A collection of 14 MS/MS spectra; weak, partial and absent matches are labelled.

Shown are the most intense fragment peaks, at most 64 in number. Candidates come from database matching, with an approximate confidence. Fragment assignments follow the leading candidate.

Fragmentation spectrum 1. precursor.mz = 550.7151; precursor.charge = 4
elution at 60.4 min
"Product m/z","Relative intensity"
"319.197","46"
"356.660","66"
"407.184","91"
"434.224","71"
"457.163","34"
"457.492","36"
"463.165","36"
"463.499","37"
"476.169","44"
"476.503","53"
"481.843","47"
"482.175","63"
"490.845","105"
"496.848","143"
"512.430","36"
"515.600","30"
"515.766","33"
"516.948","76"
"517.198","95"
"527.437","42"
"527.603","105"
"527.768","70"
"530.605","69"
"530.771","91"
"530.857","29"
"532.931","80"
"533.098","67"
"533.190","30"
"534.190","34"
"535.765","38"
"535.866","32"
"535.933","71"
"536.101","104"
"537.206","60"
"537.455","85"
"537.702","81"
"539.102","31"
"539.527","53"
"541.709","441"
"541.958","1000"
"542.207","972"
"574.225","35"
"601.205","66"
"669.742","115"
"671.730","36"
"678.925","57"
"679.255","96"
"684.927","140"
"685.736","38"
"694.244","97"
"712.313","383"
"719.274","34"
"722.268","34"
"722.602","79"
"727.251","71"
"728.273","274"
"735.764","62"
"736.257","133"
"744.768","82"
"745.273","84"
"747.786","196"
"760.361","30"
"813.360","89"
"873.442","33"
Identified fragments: 712.313 -> y(6); 747.786 -> y(13)^2+; 669.742 -> y(11)^2+; 407.184 -> y(7)^2+; 813.360 -> y(7); 434.224 -> y(4); 356.660 -> y(6)^2+; 319.197 -> y(3); 574.225 -> b(5)-H2O; 719.274 -> y(12)^2+
Suggested sequence: QYANDNGVDGEWTYDDATK and a calcium ion in place of two protons (+37.947 Da), position not fixed by the fragments
Posterior probability: 0.40

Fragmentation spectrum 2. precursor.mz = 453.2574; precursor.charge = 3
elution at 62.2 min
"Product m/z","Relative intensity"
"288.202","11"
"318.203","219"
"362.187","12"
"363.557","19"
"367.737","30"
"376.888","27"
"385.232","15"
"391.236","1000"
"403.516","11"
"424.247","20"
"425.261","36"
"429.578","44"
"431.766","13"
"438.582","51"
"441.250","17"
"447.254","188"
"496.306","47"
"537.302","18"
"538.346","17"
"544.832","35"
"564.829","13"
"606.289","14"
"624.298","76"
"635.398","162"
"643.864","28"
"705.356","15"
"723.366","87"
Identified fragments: 318.203 -> y(5)^2+; 447.254 -> prec-H2O^3+; 635.398 -> y(5); 723.366 -> b(7); 425.261 -> y(3); 537.302 -> b(5); 705.356 -> b(7)-H2O; 362.187 -> b(7)^2+; 288.202 -> y(2)
Suggested sequence: LD(-h2o)PKTGELPHLR
Posterior probability: 0.20
Competing matches: LDPKT(-h2o)GELPHLR (confidence 0.10); LDPKTGE(-h2o)LPHLR (confidence 0.10)

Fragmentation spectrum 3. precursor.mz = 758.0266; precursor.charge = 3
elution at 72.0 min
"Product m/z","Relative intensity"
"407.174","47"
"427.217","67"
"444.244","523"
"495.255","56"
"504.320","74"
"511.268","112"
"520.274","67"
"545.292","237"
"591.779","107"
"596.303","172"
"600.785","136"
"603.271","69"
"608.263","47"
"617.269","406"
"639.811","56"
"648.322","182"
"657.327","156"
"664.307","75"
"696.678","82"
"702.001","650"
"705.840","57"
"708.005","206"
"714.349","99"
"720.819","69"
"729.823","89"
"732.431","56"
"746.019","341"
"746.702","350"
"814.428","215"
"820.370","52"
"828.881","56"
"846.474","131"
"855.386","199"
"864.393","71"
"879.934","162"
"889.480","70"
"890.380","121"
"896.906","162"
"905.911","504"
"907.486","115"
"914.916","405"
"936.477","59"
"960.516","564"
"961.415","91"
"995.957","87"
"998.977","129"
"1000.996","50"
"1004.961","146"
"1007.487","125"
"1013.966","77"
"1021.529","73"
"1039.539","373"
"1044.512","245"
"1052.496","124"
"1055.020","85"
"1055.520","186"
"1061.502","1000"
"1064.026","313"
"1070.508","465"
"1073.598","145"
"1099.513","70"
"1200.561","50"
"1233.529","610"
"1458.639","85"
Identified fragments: 1233.529 -> b(16); 444.244 -> y(4); 1039.539 -> y(10); 545.292 -> y(5); 814.428 -> y(8); 596.303 -> internal PQPTAT; 890.380 -> b(11); 961.415 -> b(12); 1458.639 -> b(18); 1021.529 -> y(10)-H2O; 427.217 -> y(4)-NH3; 495.255 -> internal PQPTA; 407.174 -> b(4)
Suggested sequence: FGAMGGGGPSAAGGGTPQPTATPTLN
Posterior probability: 0.90

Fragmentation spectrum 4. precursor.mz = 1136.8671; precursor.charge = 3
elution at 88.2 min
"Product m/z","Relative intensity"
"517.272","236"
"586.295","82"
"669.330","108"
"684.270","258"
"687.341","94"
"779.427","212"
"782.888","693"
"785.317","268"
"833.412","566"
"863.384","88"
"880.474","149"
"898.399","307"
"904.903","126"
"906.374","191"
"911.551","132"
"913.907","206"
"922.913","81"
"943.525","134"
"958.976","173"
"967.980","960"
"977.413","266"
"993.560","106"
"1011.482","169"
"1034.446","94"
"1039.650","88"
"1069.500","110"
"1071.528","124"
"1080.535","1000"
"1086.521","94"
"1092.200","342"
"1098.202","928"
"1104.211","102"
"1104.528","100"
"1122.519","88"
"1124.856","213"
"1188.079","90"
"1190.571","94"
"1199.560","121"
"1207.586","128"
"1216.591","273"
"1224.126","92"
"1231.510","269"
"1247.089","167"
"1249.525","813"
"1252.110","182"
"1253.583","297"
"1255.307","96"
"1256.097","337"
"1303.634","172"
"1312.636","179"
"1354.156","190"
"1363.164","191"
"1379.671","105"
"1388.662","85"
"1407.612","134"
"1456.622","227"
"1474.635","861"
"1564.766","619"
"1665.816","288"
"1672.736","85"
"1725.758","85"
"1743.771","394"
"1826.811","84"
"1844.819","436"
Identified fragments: 1080.535 -> y(20)^2+; 967.980 -> y(18)^2+; 1474.635 -> b(18); 1249.525 -> b(16); 782.888 -> y(14)^2+; 1564.766 -> y(14); 833.412 -> y(15)^2+; 1844.819 -> b(22); 1743.771 -> b(21); 898.399 -> y(8); 1253.583 -> y(11); 1665.816 -> y(15); 1216.591 -> y(24)^2+; 1231.510 -> b(16)-H2O; 785.317 -> y(7); 977.413 -> b(12); 684.270 -> y(6); 517.272 -> y(5); 1456.622 -> b(18)-H2O; 906.374 -> b(11); 1252.110 -> y(25)^2+; 958.976 -> y(18)-H2O^2+; 1011.482 -> y(9); 1207.586 -> y(24)-H2O^2+; 1071.528 -> y(20)-H2O^2+; 1379.671 -> y(28)^2+; 1104.211 -> prec-H3PO4^3+; 687.341 -> y(7)-H3PO4; 1188.079 -> y(23)^2+; 1122.519 -> y(10)-NH3; 1672.736 -> b(20); 1725.758 -> b(21)-H2O; 1826.811 -> b(22)-H2O; 586.295 -> y(6)-H3PO4
Suggested sequence: FGAM(ox)GGGGPSAAGGGTPQPTATPTLNQLLTS(ph)PSSAR
Posterior probability: 0.90

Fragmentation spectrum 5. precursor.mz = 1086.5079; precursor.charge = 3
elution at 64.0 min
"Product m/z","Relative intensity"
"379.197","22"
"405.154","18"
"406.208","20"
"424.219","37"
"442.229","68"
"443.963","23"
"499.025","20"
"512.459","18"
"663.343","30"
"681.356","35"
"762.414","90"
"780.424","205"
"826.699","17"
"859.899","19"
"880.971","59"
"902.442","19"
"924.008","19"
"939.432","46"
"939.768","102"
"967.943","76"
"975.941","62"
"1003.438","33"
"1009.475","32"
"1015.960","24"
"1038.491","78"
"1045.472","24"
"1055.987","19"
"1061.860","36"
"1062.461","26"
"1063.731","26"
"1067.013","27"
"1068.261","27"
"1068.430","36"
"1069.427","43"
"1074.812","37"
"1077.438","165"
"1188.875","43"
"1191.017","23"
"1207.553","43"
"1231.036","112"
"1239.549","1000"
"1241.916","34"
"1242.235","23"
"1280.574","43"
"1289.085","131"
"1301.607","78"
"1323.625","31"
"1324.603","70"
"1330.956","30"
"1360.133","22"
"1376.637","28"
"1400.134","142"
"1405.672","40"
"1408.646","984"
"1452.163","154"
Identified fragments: 1239.549 -> y(23)^2+; 1408.646 -> y(27)^2+; 780.424 -> b(9); 1452.163 -> y(28)^2+; 1400.134 -> y(27)-NH3^2+; 1289.085 -> y(24)^2+; 1231.036 -> y(23)-NH3^2+; 762.414 -> b(9)-H2O; 1038.491 -> y(30)^3+; 967.943 -> y(18)^2+; 1324.603 -> y(25)^2+; 442.229 -> b(5); 1280.574 -> y(24)-NH3^2+; 1207.553 -> y(23)-CH4SO^2+; 1405.672 -> b(28)^2+; 424.219 -> b(5)-H2O; 681.356 -> b(8); 1323.625 -> b(14); 663.343 -> b(8)-H2O; 1191.017 -> y(22)^2+; 1360.133 -> y(26)^2+
Suggested sequence: SGPLSPAAVPGNQM(ox)PPRPPSGQSDSIMHPSMN
Posterior probability: 0.70
Competing matches: SGPLSPAAVPGNQMPPRPPSGQSDSIM(ox)HPSMN (confidence 0.15)

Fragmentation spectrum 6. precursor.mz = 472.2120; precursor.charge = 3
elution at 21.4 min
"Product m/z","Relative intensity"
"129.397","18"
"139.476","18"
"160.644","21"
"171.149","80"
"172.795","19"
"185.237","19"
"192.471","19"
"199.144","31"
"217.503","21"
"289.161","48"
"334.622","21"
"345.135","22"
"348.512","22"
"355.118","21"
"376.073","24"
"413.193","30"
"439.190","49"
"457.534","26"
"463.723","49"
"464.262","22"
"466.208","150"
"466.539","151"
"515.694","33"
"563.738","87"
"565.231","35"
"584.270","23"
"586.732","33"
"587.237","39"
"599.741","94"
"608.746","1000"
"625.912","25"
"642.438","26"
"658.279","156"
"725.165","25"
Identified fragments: 608.746 -> y(11)^2+; 658.279 -> y(12)^2+; 466.539 -> prec-NH3^3+; 466.208 -> prec-H2O^3+; 599.741 -> y(11)-H2O^2+; 171.149 -> a(2); 439.190 -> y(12)^3+; 289.161 -> y(2); 565.231 -> y(10)^2+; 515.694 -> y(9)^2+; 199.144 -> b(2)
Suggested sequence: VVSVTQNSGSENR + a calcium ion in place of two protons (+37.947 Da) (site open)
Posterior probability: 0.40

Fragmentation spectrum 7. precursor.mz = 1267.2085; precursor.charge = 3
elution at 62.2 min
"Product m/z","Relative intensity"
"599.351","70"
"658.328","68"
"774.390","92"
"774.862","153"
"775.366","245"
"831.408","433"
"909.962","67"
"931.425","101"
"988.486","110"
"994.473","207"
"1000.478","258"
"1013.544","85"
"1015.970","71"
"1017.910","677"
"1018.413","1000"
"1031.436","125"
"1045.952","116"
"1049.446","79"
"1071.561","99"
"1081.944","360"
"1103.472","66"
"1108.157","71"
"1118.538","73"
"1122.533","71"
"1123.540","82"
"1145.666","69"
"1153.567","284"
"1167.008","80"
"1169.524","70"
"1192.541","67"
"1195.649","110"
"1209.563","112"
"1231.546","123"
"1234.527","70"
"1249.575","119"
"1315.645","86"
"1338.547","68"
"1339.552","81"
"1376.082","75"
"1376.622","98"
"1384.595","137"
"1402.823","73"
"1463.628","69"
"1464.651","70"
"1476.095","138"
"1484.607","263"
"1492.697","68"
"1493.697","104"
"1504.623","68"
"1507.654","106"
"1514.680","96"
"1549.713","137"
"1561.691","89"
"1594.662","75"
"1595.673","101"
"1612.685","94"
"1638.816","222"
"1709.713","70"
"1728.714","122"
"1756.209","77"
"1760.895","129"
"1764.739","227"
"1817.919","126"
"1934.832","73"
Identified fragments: 831.408 -> y(8); 1484.607 -> b(15); 775.366 -> y(15)^2+ 13C; 1764.739 -> b(35)^2+; 994.473 -> y(9); 774.862 -> y(15)^2+; 1476.095 -> b(29)-H2O^2+; 1031.436 -> b(11)-H2O; 1209.563 -> y(11); 1595.673 -> b(16)-H2O 13C; 1376.622 -> y(13)-H2O; 1612.685 -> b(16); 774.390 -> y(7); 1123.540 -> y(10) 13C; 1339.552 -> b(27)^2+; 1049.446 -> b(11); 1756.209 -> b(35)-NH3^2+; 1594.662 -> b(16)-H2O; 1376.082 -> y(26)^2+; 1122.533 -> y(10); 1709.713 -> b(17)-NH3; 1504.623 -> b(30)-H2O^2+; 1338.547 -> b(14)-H2O; 1192.541 -> y(11)-NH3
Suggested sequence: Q(-nh3)PSGGQMHSGVGSYQQNSMGSYGPQGSQYGPQGGYPR
Posterior probability: 0.20
Competing matches: QPSGGQ(-nh3)MHSGVGSYQQNSMGSYGPQGSQYGPQGGYPR (confidence 0.15)

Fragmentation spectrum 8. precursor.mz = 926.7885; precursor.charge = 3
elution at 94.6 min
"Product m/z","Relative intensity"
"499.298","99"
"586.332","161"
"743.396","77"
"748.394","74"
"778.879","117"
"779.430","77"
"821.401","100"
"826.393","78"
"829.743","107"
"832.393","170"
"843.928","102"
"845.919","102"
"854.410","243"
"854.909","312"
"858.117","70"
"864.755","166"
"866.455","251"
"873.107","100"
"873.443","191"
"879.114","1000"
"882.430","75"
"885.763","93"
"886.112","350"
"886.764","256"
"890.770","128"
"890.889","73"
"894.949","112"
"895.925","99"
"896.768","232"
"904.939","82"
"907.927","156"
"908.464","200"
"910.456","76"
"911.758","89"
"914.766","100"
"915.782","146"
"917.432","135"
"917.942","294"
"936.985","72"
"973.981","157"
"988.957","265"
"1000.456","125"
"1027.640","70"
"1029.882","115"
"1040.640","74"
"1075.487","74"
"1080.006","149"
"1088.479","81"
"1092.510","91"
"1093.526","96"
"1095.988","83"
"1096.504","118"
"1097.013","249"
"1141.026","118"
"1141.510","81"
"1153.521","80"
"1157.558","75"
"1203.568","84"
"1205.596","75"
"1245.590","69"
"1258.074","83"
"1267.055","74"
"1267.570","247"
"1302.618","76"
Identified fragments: 879.114 -> y(23)^3+; 1097.013 -> b(19)^2+; 832.393 -> y(7); 586.332 -> y(5); 973.981 -> b(17)^2+; 917.432 -> b(16)^2+; 843.928 -> b(15)^2+; 499.298 -> y(4); 1092.510 -> y(9); 1302.618 -> b(23)^2+; 1205.596 -> y(10); 1075.487 -> y(9)-NH3; 1245.590 -> b(11)
Suggested sequence: (fo)-DPGEVRPDITHQSLLM(ox)LMDSPLNR
Posterior probability: 0.20
Competing matches: DPGEVRPDIT(fo)HQSLLM(ox)LMDSPLNR (confidence 0.05)

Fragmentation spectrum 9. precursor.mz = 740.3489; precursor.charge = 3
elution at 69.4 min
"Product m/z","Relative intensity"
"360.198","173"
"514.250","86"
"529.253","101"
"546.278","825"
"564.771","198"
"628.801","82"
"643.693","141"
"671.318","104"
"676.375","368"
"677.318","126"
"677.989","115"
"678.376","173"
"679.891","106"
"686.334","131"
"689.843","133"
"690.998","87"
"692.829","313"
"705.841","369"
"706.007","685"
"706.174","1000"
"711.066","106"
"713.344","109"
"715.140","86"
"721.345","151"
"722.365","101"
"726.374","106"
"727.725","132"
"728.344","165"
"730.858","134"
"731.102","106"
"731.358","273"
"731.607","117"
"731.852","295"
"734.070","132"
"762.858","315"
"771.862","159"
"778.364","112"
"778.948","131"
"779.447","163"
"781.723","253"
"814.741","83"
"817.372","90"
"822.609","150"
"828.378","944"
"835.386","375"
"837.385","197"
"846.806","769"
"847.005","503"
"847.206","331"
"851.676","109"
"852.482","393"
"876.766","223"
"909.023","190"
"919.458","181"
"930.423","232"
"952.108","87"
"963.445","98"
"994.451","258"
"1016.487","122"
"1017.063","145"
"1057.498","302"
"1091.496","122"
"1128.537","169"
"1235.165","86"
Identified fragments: 546.278 -> y(4); 835.386 -> y(7); 1057.498 -> b(11); 360.198 -> y(3); 1128.537 -> b(12); 677.318 -> y(5); 1091.496 -> y(9); 778.364 -> y(6); 671.318 -> b(7); 529.253 -> y(4)-NH3; 963.445 -> y(8); 817.372 -> y(7)-H2O
Suggested sequence: M(ox)GGPIQASAEVAQQGTMWQGR
Posterior probability: 0.98

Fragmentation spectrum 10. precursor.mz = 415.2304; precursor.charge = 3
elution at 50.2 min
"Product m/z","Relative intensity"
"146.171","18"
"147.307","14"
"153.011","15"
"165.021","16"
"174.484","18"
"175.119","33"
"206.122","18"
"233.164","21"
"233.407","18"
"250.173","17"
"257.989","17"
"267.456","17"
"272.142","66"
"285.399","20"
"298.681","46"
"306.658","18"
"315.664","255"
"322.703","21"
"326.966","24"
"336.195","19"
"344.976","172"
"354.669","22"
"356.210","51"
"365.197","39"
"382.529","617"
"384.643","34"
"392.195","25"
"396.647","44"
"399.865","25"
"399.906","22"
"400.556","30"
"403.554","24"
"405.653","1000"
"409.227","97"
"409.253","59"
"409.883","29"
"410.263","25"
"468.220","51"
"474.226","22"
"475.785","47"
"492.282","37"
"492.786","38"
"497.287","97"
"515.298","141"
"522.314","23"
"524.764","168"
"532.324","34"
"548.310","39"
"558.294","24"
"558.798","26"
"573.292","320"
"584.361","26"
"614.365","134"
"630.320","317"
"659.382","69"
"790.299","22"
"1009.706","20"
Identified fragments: 630.320 -> y(6); 315.664 -> y(6)^2+; 515.298 -> b(4); 614.365 -> b(5); 409.227 -> prec-H2O^3+; 497.287 -> b(4)-H2O; 298.681 -> b(5)-H2O^2+; 365.197 -> y(7)^2+; 175.119 -> y(1); 558.798 -> y(10)^2+ 13C; 558.294 -> y(10)^2+; 336.195 -> b(6)^2+; 306.658 -> y(6)-H2O^2+
Suggested sequence: KWVTVGDTS(-h2o)LR
Posterior probability: 0.40
Competing matches: KWVTVGD(-h2o)TSLR (confidence 0.30); KWVTVGDT(-h2o)SLR (confidence 0.15)

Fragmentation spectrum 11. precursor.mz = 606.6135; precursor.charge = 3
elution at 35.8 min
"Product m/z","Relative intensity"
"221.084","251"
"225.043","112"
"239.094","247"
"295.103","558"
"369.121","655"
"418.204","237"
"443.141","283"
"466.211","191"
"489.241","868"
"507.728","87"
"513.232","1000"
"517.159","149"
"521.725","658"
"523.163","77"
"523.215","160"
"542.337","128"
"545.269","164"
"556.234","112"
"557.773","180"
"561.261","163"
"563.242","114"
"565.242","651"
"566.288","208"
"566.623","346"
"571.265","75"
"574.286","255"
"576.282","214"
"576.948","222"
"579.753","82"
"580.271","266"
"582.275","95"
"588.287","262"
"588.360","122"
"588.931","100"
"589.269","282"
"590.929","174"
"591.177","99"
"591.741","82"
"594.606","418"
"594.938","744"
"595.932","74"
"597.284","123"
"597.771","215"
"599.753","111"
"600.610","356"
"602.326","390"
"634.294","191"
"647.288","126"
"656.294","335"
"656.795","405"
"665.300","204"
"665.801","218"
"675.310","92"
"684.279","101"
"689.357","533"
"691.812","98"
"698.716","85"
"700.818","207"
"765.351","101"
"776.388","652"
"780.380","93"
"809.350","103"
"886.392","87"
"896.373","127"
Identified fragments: 489.241 -> y(4); 521.725 -> b(9)^2+; 776.388 -> y(7); 565.242 -> b(10)^2+; 689.357 -> y(6); 656.795 -> b(12)-H2O^2+ 13C; 602.326 -> y(5); 600.610 -> prec-H2O^3+; 656.294 -> b(12)-H2O^2+; 418.204 -> y(3); 665.801 -> b(12)^2+ 13C; 700.818 -> b(13)^2+; 665.300 -> b(12)^2+; 896.373 -> b(8)-H2O; 556.234 -> b(10)-H2O^2+; 599.753 -> b(11)-H2O^2+; 691.812 -> b(13)-H2O^2+; 675.310 -> y(12)^2+
Suggested sequence: SIMHPSM(ox)NQSSIAQDR
Posterior probability: 0.85
Competing matches: SIM(ox)HPSMNQSSIAQDR (confidence 0.05)

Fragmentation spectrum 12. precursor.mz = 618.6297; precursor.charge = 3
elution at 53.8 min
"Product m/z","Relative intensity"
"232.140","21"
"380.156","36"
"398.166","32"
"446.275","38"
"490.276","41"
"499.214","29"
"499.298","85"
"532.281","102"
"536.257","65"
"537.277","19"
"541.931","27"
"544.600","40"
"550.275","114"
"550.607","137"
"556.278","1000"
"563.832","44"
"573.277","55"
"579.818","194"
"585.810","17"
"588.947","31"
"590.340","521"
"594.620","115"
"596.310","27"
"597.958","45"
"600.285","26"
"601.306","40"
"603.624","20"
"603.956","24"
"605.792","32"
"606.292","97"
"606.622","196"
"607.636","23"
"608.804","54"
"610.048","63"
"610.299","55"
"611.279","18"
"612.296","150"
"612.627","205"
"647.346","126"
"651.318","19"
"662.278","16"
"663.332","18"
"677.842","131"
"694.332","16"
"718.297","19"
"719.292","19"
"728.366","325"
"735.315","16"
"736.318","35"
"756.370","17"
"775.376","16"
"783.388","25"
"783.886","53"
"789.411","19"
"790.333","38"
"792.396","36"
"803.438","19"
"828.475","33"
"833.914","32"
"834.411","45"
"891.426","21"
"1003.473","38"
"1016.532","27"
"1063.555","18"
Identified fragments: 728.366 -> y(11)^2+; 612.627 -> prec-H2O^3+; 677.842 -> y(10)^2+; 532.281 -> y(8)^2+; 783.886 -> y(12)^2+; 834.411 -> y(13)^2+; 446.275 -> y(3); 596.310 -> y(9)^2+; 803.438 -> y(6); 1063.555 -> y(8)
Suggested sequence: ADTQ(-nh3)TYQPYNKDWIK
Posterior probability: 0.70

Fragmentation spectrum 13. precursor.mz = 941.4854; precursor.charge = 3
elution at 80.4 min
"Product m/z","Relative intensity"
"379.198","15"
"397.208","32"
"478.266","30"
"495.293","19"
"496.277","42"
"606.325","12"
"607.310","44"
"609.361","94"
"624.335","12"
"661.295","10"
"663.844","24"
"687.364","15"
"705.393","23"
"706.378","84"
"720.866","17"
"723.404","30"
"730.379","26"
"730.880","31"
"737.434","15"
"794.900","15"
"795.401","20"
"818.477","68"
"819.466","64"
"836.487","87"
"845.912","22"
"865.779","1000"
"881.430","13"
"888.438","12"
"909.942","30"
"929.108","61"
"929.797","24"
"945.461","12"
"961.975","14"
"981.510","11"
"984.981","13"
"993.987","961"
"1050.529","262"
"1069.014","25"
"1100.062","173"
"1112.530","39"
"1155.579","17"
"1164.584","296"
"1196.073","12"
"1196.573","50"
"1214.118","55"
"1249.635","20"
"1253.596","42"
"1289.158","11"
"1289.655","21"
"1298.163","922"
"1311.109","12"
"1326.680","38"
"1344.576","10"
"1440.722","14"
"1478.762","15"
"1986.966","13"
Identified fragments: 865.779 -> y(24)^3+; 993.987 -> y(18)^2+; 1298.163 -> y(24)^2+; 1164.584 -> y(21)^2+; 1050.529 -> y(19)^2+; 1100.062 -> y(20)^2+; 609.361 -> internal PAVEVI; 836.487 -> b(8); 706.378 -> b(7)-NH3; 818.477 -> b(8)-H2O; 819.466 -> b(8)-NH3; 1214.118 -> y(22)^2+; 607.310 -> b(6)-NH3; 496.277 -> internal PAVEV; 1326.680 -> y(11); 397.208 -> internal PAVE; 723.404 -> b(7); 909.942 -> y(16)^2+; 478.266 -> b(5)-NH3; 663.844 -> y(11)^2+; 705.393 -> b(7)-H2O; 845.912 -> y(14)^2+; 1289.655 -> y(24)-NH3^2+; 1249.635 -> y(23)^2+; 495.293 -> b(5); 720.866 -> y(12)^2+; 1155.579 -> y(21)-H2O^2+; 1478.762 -> b(15)-H2O; 379.198 -> b(4)-NH3; 1440.722 -> y(12); 984.981 -> y(18)-H2O^2+; 881.430 -> y(15)^2+; 1986.966 -> y(18); 945.461 -> y(17)^2+; 624.335 -> b(6); 606.325 -> b(6)-H2O; 981.510 -> y(8); 1289.158 -> y(24)-H2O^2+
Suggested sequence: QVPAVEVIPAGASYNPTFEDHQALLR
Posterior probability: 0.99

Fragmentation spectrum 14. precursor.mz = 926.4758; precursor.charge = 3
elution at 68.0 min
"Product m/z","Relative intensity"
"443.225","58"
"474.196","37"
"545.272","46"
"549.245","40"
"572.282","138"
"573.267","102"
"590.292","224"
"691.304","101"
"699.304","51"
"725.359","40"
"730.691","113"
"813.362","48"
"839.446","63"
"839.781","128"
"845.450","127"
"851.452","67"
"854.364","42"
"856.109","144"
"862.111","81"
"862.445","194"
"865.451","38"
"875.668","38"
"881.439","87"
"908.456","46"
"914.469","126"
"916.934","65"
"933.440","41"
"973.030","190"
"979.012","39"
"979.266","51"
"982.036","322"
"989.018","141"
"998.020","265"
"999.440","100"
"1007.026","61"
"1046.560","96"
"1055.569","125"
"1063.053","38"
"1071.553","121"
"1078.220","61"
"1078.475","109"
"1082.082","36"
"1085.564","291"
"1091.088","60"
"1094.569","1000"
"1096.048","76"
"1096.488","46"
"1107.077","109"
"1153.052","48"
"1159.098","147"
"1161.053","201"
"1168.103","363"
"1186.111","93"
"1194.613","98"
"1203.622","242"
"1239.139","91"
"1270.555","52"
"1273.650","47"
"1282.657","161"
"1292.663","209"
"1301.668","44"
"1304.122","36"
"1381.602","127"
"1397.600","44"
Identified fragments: 1292.663 -> b(26)-H2O^2+; 1161.053 -> b(23)^2+; 1071.553 -> b(10); 1046.560 -> y(10)-NH3; 1096.048 -> y(21)^2+; 1301.668 -> b(26)^2+
Suggested sequence: SLGQSLREAEADGAAWASLHAQAAPLR at M+1
Posterior probability: 0.40

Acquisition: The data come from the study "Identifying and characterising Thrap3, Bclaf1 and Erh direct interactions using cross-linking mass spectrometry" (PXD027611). Species of origin: Mus musculus. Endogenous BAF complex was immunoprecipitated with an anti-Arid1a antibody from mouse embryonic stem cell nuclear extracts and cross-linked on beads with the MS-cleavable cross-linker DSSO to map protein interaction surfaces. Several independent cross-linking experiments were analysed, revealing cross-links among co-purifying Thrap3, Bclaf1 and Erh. Sample conditions: strain: mouse embryonic stem cells; material: nuclear extract; treatment: DSSO cross-linking; extract: anti-ARID1A immunoprecipitation, high-pH reversed-phase fractionated. The digestion used trypsin. Acquired on Orbitrap Fusion Lumos with CID.